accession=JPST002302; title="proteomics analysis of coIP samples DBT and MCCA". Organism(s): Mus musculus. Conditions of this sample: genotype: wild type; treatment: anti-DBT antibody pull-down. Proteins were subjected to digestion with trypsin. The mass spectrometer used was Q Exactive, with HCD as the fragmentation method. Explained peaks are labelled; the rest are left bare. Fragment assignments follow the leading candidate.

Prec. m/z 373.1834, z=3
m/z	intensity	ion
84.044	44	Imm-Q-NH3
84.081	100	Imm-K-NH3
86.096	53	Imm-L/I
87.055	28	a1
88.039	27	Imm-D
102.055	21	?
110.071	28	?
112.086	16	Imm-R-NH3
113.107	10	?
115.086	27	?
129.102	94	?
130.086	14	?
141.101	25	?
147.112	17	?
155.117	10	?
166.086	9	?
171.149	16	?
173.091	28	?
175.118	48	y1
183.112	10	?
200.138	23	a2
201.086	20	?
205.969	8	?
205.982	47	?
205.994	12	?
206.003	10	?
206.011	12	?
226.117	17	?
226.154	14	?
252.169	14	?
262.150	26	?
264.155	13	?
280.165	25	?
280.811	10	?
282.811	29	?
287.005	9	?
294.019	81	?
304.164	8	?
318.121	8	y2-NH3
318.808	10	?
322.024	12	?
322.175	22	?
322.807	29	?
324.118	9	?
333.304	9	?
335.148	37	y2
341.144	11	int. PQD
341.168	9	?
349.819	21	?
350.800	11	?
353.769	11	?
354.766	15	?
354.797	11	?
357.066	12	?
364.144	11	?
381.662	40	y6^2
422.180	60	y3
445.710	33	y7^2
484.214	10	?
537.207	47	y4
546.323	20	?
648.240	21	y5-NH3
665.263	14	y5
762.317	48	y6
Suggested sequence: NLKPQDSC[Carbamidomethyl]R
Estimated probability: 99%
Runners-up: none close
Theoretical neutral mass: 1116.5346 Da
Precursor error: -5.6 ppm
Bond coverage: 7 of 8
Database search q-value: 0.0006
Order not shown by the fragments: N1-L2